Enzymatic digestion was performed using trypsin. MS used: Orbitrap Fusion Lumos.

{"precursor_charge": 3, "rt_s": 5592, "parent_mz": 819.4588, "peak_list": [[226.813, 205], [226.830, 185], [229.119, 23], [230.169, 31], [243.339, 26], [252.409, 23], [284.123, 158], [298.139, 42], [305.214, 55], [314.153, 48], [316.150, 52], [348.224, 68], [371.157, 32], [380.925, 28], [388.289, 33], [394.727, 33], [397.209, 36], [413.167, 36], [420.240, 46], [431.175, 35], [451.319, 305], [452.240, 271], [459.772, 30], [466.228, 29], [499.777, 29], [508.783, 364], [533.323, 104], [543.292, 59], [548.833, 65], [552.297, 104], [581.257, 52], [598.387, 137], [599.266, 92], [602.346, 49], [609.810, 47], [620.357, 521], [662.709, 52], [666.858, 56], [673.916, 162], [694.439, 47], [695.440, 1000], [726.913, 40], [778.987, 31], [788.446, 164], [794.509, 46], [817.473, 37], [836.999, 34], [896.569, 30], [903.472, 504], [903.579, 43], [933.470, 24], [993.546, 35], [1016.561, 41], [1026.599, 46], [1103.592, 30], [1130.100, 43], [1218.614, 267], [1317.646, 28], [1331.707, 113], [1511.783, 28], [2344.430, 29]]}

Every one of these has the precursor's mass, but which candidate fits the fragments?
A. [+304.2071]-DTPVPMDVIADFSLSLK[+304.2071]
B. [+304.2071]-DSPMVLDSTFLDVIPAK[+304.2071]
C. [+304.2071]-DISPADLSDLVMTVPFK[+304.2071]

Pick C, [+304.2071]-DISPADLSDLVMTVPFK[+304.2071]. Matching the b and y ions to the spectrum gives 2 for A, 2 for B and 15 for C.

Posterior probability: 99%
Explained peaks:
229.119: internal DL
284.123: internal PAD
298.139: internal DLS-H2O
305.214: cleaved tag
316.150: internal DLS
348.224: y3^2+
371.157: internal SPAD
397.209: internal PADL
420.240: b1
431.175: internal DLSD
451.319: y1
533.323: b2
598.387: y2
599.266: internal PADLSD
602.346: b3-H2O
620.357: b3
695.440: y3
788.446: b5
794.509: y4
903.472: b6
1016.561: b7
1026.599: y6
1103.592: b8
1218.614: b9
1331.707: b10